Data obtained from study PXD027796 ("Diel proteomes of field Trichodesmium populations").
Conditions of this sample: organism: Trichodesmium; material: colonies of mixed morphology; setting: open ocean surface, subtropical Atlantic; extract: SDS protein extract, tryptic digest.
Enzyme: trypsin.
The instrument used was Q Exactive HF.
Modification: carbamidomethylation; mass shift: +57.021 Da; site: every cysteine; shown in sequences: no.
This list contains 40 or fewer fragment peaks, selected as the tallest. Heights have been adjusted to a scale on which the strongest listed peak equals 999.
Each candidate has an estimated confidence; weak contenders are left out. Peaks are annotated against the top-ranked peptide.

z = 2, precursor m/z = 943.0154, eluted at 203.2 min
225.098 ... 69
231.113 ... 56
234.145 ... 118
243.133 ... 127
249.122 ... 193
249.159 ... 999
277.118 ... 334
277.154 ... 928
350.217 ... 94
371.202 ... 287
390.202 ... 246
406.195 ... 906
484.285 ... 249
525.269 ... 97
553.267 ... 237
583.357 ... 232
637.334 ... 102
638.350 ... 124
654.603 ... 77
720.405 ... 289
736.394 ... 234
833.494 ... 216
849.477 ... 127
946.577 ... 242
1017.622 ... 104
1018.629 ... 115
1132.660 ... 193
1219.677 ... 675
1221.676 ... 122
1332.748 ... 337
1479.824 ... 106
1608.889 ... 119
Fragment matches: internal HS = 225.10; y2+ = 234.15; internal LE = 243.13; internal EF-CO = 249.12; a2+ = 249.16; internal EF = 277.12; b2+ = 277.15; internal IHV = 350.22; y3+ = 371.20; internal LEF = 390.20; b3+ = 406.20; y4+ = 484.29; a4+ = 525.27; b4+ = 553.27; y5+ = 583.36; y6+ = 720.41; y7+ = 833.49; y8+ = 946.58; y9+ = 1017.62; y9+ 13C = 1018.63; y10+ = 1132.66; y11+ = 1219.68; y12+ = 1332.75; y13+ = 1479.82; y14+ = 1608.89
Candidate: YLEFISDAIIHVLHSK (confidence 99%)
PTMs: none | Elemental formula: C89H137N21O24 | Calculated monoisotopic mass: 1884.0145 Da | Error: +0.9 ppm | Explained intensity: 90% | Backbone bonds with an ion: 13 of 15 | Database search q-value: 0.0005 | Precursor neutral mass: 1884.016 Da | Stretches of unproven order: Y1-L2, S15-K16